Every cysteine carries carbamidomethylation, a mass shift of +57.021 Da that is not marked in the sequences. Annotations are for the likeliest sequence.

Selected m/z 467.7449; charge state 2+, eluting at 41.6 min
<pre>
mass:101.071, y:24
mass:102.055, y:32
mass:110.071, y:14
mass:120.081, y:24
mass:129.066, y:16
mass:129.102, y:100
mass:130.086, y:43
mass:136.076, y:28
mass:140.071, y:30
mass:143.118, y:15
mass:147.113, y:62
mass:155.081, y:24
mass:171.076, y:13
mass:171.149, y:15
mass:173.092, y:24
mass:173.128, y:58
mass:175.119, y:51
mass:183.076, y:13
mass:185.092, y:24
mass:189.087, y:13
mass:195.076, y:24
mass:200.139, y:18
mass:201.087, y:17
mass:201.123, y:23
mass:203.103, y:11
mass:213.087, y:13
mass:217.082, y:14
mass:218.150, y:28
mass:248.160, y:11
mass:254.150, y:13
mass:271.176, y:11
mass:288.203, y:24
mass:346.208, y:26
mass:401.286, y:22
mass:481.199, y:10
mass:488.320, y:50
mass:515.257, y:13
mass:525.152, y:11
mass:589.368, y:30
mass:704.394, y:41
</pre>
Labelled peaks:
y1: 175.119
y2: 288.203
y3: 401.286
y4: 488.320
y5: 589.368
y6: 704.394
y2-NH3: 271.176
b2-H2O: 213.087
a1: 102.055
a2: 203.103
Assignment: ETDTSLLR
Assignment confidence: confident, 99%
Mods: none | Elemental formula: C38H67N11O16 | Theoretical neutral mass: 933.4767 Da | Matched intensity: 28% | Bond coverage: 6 of 7 | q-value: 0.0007 | From protein: t-SNARE coiled-coil homology domain-containing protein (D9Q98_004202, A0A9D4TRE9) | Organism: Chlorella vulgaris | Order not shown by the fragments: E1-T2

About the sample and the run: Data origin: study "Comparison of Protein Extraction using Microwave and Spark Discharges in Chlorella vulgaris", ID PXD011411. Source species: Chlorella vulgaris. Pellets bead-homogenised in TRIS/NaCl/TCEP buffer with CHAPS rinse; acetone precipitation, TCEP reduction, iodoacetamide alkylation, trypsin digestion, C18 stage-tip desalting; nano-LC reversed-phase C18 245 min gradient on Q Exactive, DDA Top10 HCD, label-free. The sample: material: whole cells; treatment: spark discharge; extract: pellet; time: directly processed. Digested with trypsin. Mass spectrometer: Q Exactive. Fragmentation method: HCD.